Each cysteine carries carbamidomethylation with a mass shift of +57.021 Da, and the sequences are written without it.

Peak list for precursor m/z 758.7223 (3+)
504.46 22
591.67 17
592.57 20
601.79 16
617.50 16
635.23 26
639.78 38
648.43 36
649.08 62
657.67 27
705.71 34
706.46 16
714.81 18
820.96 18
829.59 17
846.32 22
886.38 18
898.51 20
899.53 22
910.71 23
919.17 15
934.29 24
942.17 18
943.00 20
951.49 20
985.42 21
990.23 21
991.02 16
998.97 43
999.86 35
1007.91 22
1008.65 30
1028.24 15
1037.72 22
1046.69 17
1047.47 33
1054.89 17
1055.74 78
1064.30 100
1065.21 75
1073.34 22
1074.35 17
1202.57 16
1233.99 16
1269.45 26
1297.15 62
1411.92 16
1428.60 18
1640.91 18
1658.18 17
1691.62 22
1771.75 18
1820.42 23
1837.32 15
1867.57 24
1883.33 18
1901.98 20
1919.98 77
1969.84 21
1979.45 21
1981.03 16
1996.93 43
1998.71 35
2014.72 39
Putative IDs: {"VLGSAADTMEPEPAVTSVTSALK": "tentative"}
Matched peaks: {"1064.30": "b(22)^2", "1055.74": "b(22)-H2O^2", "998.97": "b(21)-H2O^2", "1996.93": "b(21)-H2O", "2014.72": "b(21)", "846.32": "b(9)", "1007.91": "b(21)^2", "714.81": "y(14)^2", "1428.60": "y(14)", "1202.57": "y(12)"}

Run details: Taxonomy: Mus musculus. Streptavidin-agarose pull-down of biotin-tagged MIF or D-DT from cell lysates; SDS-PAGE, 12 gel slices per lane, tryptic in-gel digestion; LC-ESI-MS/MS on Q-TOF Ultima and LTQ Orbitrap XL; Mascot searches. The sample: strain: NIH 3T3; material: fibroblast cell lysate; extract: streptavidin pull-down of biotinylated proteins, SDS-PAGE gel slices. The enzyme used for digestion was trypsin. Fragment masses are of low resolution, good to about 0.5 m/z.